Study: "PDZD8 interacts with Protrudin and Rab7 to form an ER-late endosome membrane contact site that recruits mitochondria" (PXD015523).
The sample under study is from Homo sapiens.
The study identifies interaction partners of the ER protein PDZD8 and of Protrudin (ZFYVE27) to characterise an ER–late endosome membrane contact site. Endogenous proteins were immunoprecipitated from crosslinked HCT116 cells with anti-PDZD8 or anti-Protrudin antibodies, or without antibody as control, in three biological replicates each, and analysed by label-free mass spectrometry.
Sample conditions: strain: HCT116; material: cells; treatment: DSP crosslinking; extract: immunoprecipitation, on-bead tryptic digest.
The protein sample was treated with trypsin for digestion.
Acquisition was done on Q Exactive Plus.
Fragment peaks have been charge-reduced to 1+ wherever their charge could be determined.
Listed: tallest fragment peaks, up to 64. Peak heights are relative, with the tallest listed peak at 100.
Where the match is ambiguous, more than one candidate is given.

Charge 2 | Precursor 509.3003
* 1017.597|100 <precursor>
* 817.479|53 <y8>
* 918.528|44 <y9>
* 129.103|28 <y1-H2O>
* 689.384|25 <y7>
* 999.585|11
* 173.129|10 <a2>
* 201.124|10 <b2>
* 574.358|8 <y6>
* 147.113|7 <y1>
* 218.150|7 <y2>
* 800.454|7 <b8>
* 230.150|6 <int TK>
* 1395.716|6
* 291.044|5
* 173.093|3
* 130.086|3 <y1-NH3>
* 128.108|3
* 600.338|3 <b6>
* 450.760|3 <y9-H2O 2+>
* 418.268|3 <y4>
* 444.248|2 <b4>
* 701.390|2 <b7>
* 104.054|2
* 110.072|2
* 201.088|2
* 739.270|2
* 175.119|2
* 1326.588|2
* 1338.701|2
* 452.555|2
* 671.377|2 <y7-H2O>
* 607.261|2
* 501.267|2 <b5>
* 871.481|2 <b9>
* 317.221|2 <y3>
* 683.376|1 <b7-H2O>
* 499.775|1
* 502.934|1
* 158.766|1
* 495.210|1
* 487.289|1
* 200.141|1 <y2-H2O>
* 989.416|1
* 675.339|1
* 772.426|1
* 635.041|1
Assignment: VTKDGVTVAK
Posterior probability: 99%
Modifications: none | Elemental formula: C44H80N12O15 | Monoisotopic mass: 1016.5866 Da | Mass error: -0.6 ppm | Share of listed intensity explained: 85% | From protein: 60 kDa heat shock protein, mitochondrial (HSPD1, P10809) | Order taken from the database: none